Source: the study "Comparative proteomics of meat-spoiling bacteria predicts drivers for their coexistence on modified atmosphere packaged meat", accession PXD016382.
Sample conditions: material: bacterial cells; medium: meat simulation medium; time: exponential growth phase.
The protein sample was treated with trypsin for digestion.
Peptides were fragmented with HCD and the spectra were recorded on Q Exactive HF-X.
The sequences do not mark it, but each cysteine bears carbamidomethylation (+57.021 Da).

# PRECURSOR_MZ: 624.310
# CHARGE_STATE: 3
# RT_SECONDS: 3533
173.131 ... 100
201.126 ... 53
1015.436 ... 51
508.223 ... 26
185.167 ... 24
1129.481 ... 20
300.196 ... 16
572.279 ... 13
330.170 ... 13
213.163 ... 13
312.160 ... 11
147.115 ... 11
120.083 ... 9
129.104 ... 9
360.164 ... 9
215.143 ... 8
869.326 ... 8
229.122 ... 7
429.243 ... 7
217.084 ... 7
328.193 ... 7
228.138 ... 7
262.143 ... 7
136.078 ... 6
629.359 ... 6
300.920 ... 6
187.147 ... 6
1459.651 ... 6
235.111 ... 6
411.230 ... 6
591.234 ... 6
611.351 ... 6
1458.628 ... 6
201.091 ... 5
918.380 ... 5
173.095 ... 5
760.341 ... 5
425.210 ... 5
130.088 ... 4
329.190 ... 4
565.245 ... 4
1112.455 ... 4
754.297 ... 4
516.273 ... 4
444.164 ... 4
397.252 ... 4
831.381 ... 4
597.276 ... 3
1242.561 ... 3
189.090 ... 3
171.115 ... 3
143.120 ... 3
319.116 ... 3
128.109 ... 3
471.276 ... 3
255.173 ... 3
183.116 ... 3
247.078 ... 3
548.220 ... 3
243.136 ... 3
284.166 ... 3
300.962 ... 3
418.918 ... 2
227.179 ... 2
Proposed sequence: AEPLSVTAAEAAYGDMFK 0.90
Molecular formula: C83H127N19O28S
Backbone bonds with an ion: 6 of 17
Taxon: Brochothrix thermosphacta
Neutral mass: 1869.908 Da
Order not shown by the fragments: A1-E2, P3-L4, S5-A11, G14-F17
Fragment annotation: 120.08 = imm. F; 129.10 = y1-H2O; 130.09 = y1-NH3; 136.08 = imm. Y; 147.12 = y1; 173.10 = a2; 201.09 = b2; 411.23 = b4; 597.28 = y5; 760.34 = y6; 831.38 = y7